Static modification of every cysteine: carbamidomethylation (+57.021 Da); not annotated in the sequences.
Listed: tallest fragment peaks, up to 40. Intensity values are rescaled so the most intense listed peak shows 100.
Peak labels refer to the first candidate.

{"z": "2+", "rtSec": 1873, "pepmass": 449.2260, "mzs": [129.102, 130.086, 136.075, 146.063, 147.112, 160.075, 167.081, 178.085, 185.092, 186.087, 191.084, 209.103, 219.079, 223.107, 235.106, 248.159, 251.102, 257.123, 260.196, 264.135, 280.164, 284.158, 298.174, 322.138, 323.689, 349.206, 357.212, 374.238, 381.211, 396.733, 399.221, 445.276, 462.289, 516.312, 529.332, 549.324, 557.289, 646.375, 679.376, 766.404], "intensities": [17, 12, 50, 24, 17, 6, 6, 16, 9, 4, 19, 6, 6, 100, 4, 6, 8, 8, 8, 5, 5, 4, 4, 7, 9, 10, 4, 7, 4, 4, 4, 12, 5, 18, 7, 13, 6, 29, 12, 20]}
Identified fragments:
147.112	y1+
260.196	y2+
374.238	y3+
445.276	y4+
516.312	y5+
679.376	y6+
766.404	y7+
219.079	b2+
129.102	y1-H2O+
130.086	y1-NH3+
357.212	y3-NH3+
191.084	a2+
257.123	int. AAN
322.138	int. SYA
136.075	imm. Y
Top candidate: MSYAANLK (confidence 0.99)
Chemical formula: C39H64N10O12S
Calculated monoisotopic mass: 896.4426 Da
Matched intensity: 42%
Bond coverage: 7 of 7
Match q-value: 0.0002
From protein: E3 ubiquitin-protein ligase UBR5 (Ubr5, Q80TP3)
Protein positions: 2096-2103
Residues whose order the peaks leave open: none
Likely interfering peptide: SYPSLTTK (2+, m/z 448.74): y2+ 248.159, b2+ 251.102, y3+ 349.206, y4+ 462.289, y5+ 549.324, y6+ 646.375

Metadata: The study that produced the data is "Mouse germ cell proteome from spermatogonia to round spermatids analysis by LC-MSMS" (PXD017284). Origin (species): Mus musculus. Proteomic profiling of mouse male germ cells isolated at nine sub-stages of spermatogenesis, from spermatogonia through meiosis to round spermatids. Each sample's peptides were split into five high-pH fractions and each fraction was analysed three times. The sample: material: male germ cells; fraction: fraction 3. Digestion of the proteins employed trypsin. MS/MS on Q Exactive HF, fragmentation by HCD.